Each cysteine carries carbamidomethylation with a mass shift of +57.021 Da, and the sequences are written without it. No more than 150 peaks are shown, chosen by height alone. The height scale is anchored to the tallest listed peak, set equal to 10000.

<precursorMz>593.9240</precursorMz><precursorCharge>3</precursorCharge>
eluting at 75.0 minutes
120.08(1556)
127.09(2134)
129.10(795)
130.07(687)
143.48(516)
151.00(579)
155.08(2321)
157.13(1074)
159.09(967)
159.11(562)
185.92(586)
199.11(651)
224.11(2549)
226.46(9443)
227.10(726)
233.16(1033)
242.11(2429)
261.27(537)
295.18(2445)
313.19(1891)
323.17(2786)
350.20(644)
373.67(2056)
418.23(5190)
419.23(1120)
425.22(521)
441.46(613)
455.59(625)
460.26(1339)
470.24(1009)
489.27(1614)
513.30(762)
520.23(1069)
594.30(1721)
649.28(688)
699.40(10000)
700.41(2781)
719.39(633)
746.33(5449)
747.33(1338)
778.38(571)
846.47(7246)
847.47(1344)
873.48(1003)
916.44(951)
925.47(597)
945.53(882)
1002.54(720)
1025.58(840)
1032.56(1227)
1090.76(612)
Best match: ECAPGYWGLPEQGCR
Certainty: 0.90
Formula: C76H110N22O24S2 | Precursor error: -0.2 ppm | Bonds covered: 4 of 14 | Source protein: Laminin subunit alpha-5 (LAMA5, O15230) | Protein positions: 2101-2115 | Order not shown by the fragments: E1-W7, G8-L9, Q12-R15
Ions assigned: 159.09 (W immonium), 373.67 (y6++), 520.23 (y4), 649.28 (y5), 746.33 (y6), 747.33 (y6 isotope), 916.44 (y8)
Another precursor seems to contribute: GPSVFPLAPSSK [z=2] - 155.08 (b2), 242.11 (b3), 489.27 (y5), 699.40 (y7), 846.47 (y8)

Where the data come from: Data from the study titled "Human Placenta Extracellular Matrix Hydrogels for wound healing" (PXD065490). Species sampled: Homo sapiens. The sample was digested using trypsin. Measurements were performed with Orbitrap Exploris 480 as the instrument.